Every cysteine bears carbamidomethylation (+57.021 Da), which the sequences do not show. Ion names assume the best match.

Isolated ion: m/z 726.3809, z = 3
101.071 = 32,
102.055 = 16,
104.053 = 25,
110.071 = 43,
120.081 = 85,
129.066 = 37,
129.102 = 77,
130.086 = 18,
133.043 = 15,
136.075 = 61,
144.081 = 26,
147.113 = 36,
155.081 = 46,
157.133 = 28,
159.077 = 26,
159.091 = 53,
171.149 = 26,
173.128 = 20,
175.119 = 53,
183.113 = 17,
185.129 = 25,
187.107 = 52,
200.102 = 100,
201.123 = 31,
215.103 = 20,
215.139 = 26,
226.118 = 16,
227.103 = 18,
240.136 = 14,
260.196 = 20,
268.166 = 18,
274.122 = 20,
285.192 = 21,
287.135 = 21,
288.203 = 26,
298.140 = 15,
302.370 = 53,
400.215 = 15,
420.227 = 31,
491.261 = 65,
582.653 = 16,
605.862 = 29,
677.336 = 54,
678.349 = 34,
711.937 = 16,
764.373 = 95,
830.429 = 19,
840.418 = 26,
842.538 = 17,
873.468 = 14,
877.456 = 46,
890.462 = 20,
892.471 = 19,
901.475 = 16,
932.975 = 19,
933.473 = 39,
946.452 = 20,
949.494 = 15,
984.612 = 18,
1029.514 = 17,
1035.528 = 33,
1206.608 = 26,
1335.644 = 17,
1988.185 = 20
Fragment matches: 101.07 -> a2, 102.06 -> imm(E), 129.07 -> b2, 129.10 -> y1-H2O, 130.09 -> y1-NH3, 133.04 -> imm(C(cam)), 147.11 -> y1, 159.09 -> imm(W), 200.10 -> b3, 260.20 -> y2, 400.22 -> b5, 420.23 -> y3, 491.26 -> y4, 677.34 -> y5, 678.35 -> y5 iso1, 764.37 -> y6, 877.46 -> y7, 932.98 -> y17++, 933.47 -> y17++ iso1, 1029.51 -> b11, 1035.53 -> y9
Candidate: GAALSSLDKEGLSALSWACLK
Est. probability: 99%
Modifications: only the fixed ones
Molecular formula: C95H157N25O31S
Precursor mass error: +0.5 ppm
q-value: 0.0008
Observed mass: 2176.121 Da
Stretches of unproven order: G1-A2, S6-G11, S13-A14

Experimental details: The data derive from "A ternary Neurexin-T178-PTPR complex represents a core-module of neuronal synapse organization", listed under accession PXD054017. Species in the dataset: Mus musculus and Rattus norvegicus. Experimental condition: material: brain membrane fraction; treatment: none (input membranes); method: Q Exactive HF-X, HCD top25. The protein sample was treated with trypsin for digestion. Ion dissociation was performed by HCD.